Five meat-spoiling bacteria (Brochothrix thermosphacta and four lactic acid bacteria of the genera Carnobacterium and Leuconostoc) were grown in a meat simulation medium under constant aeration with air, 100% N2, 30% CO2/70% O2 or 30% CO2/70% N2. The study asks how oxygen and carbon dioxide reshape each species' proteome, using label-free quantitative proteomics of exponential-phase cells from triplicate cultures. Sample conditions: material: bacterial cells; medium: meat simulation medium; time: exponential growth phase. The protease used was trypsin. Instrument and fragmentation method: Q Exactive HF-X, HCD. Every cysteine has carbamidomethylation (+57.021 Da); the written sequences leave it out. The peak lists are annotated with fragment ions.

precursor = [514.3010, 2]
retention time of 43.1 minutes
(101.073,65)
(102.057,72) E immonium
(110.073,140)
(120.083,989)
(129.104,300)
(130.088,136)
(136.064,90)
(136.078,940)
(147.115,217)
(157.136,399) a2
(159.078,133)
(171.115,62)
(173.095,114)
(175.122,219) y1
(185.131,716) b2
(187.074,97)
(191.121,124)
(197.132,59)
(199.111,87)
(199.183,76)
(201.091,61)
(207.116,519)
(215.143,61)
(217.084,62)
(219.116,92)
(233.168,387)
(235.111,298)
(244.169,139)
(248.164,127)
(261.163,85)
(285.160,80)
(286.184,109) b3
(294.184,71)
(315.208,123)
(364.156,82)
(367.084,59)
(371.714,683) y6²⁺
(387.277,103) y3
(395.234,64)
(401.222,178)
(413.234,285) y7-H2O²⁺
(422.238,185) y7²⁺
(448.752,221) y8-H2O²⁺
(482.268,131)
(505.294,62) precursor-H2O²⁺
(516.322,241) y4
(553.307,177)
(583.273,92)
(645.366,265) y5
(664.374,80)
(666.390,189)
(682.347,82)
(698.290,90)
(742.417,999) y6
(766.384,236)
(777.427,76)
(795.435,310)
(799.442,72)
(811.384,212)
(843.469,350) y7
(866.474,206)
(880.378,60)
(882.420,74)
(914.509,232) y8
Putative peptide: IATPEELVR (prob. 0.99)
Formula: C45H78N12O15; Calculated mass: 1026.5710 Da; Precursor mass error: +16.0 ppm; Bonds covered: 7 of 8; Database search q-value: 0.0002; Measured neutral mass: 1026.587 Da